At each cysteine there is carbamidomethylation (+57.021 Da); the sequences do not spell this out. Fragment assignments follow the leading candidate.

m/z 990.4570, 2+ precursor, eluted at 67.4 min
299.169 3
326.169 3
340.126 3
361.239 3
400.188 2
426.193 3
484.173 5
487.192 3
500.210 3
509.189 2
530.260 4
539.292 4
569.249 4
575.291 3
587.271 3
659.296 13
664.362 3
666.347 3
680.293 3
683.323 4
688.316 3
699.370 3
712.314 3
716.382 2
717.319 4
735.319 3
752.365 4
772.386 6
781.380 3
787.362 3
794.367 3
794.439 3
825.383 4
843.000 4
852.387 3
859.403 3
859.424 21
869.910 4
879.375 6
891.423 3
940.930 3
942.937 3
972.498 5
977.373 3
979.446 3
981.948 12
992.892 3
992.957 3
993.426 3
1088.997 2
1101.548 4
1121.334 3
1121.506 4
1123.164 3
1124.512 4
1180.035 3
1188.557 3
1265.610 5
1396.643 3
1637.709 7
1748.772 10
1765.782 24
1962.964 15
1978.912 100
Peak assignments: 530.260 is y4 | 659.296 is y5 | 772.386 is y6 | 859.424 is y7 | 972.498 is y8 | 1101.548 is y9 | 1637.709 is y13 | 1765.782 is y14 | 587.271 is b5 | 879.375 is b7 | 1121.506 is b9 | 688.316 is y11-H2O++ | 1748.772 is y14-NH3 | 326.169 is b3-NH3 | 569.249 is b5-H2O | 981.948 is parent-NH3++
Putative peptide: TLQDEEYEISLEGYYK, 0.99
Molecular formula: C89H130N18O33
Theoretical neutral mass: 1978.9048 Da
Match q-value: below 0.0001
Observed mass: 1978.899 Da
Order not shown by the fragments: T1-L2, D4-E5, E6-Y7, G13-K16

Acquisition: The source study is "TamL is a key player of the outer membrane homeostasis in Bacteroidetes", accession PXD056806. Sample organism: Flavobacterium johnsoniae. Recorded for this sample: medium: CYE medium. Protease for the digest: trypsin. The experiment used timsTOF Pro as its mass spectrometer.